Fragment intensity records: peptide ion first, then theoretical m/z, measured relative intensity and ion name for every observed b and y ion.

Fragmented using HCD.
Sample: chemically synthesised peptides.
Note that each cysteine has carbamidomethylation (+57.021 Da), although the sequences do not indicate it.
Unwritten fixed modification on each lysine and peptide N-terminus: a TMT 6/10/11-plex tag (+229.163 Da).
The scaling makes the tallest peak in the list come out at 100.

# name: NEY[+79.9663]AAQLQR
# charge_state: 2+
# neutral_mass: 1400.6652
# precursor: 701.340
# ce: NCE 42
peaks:
175.119 <100> [y1+]
303.178 <24> [y2+]
344.213 <47> [b1+]
416.262 <20> [y3+]
473.256 <48> [b2+]
544.320 <10> [y4+]
615.357 <10> [y5+]
686.394 <12> [y6+]
716.285 <30> [b3+]
787.323 <42> [b4+]
858.360 <35> [b5+]
929.424 <7> [y7+]
986.418 <24> [b6+]
1058.467 <4> [y8+]
1099.502 <5> [b7+]
END

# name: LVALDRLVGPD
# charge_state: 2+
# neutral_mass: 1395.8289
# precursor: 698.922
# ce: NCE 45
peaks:
231.098 <83> [y2+]
288.119 <45> [y3+]
343.254 <100> [b1+]
387.187 <5> [y4+]
442.323 <79> [b2+]
449.290 <47> [b6++]
505.832 <3> [b7++]
513.360 <87> [b3+]
626.444 <35> [b4+]
656.373 <66> [y6+]
741.471 <49> [b5+]
771.400 <8> [y7+]
884.484 <7> [y8+]
897.572 <5> [b6+]
955.521 <18> [y9+]
1054.589 <23> [y10+]
END

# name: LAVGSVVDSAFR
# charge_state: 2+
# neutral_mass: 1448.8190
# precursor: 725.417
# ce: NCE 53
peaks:
175.119 <88> [y1+]
322.187 <12> [y2+]
343.254 <100> [b1+]
393.224 <8> [y3+]
414.291 <71> [b2+]
480.257 <59> [y4+]
513.360 <23> [b3+]
570.381 <31> [b4+]
595.283 <2> [y5+]
657.413 <38> [b5+]
694.352 <1> [y6+]
756.482 <8> [b6+]
970.577 <2> [b8+]
END

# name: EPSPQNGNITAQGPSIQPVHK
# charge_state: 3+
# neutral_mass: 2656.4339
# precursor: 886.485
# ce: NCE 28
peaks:
257.171 <10> [y2++]
355.232 <31> [y4++]
359.213 <28> [b1+]
376.276 <27> [y1+]
419.261 <7> [y5++]
513.335 <27> [y2+]
543.298 <27> [b3+]
567.845 <29> [y8++]
596.356 <37> [y9++]
695.904 <12> [y11++]
709.456 <100> [y4+]
746.428 <17> [y12++]
768.409 <14> [b5+]
837.514 <20> [y5+]
882.452 <16> [b6+]
939.473 <12> [b7+]
950.598 <10> [y6+]
1053.516 <20> [b8+]
1134.683 <19> [y8+]
1150.121 <9> [y20++]
1166.600 <18> [b9+]
1191.705 <28> [y9+]
1267.648 <13> [b10+]
1338.685 <15> [b11+]
1466.744 <24> [b12+]
1523.765 <11> [b13+]
END

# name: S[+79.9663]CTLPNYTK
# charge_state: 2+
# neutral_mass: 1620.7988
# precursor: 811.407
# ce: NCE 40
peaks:
376.276 <46> [y1+]
397.169 <11> [b1+]
477.323 <30> [y2+]
640.387 <22> [y3+]
754.430 <12> [y4+]
851.482 <100> [y5+]
964.567 <9> [y6+]
1225.645 <4> [y8+]
END

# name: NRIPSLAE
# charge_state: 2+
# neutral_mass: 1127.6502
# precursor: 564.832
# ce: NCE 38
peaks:
148.060 <28> [y1+]
219.098 <37> [y2+]
332.182 <3> [y3+]
344.213 <4> [b1+]
355.729 <7> [b4++]
399.245 <41> [b5++]
455.787 <52> [b6++]
491.306 <64> [b7++]
500.314 <100> [b2+]
516.266 <24> [y5+]
613.398 <8> [b3+]
629.350 <3> [y6+]
785.452 <5> [y7+]
797.483 <11> [b5+]
910.567 <10> [b6+]
981.604 <4> [b7+]
END

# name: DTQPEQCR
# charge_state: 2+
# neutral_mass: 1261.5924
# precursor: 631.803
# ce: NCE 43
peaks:
175.119 <92> [y1+]
335.150 <15> [y2+]
345.197 <61> [b1+]
446.245 <42> [b2+]
463.208 <29> [y3+]
574.303 <100> [b3+]
689.304 <44> [y5+]
800.399 <19> [b5+]
918.410 <73> [y7+]
1088.488 <11> [b7+]
END

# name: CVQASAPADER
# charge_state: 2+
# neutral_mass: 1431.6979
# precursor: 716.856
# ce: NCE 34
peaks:
175.119 <41> [y1+]
304.162 <100> [y2+]
390.201 <25> [b1+]
489.269 <16> [b2+]
587.278 <12> [y5+]
617.328 <19> [b3+]
658.315 <6> [y6+]
688.365 <16> [b4+]
745.348 <9> [y7+]
775.397 <19> [b5+]
816.385 <12> [y8+]
846.434 <34> [b6+]
944.443 <12> [y9+]
1014.524 <3> [b8+]
1043.512 <12> [y10+]
1129.551 <38> [b9+]
1258.594 <6> [b10+]
END

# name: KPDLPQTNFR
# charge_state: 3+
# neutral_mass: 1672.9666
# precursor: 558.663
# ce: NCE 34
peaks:
175.119 <8> [y1+]
294.218 <25> [b1++]
322.187 <2> [y2+]
381.698 <4> [y6++]
400.258 <100> [b3++]
456.800 <18> [b4++]
505.326 <3> [b5++]
537.278 <3> [y4+]
569.355 <9> [b6++]
587.428 <6> [b1+]
619.879 <4> [b7++]
665.337 <3> [y5+]
676.901 <7> [b8++]
750.435 <3> [b9++]
762.389 <16> [y6+]
799.508 <3> [b3+]
875.473 <24> [y7+]
912.592 <2> [b4+]
1087.553 <12> [y9+]
END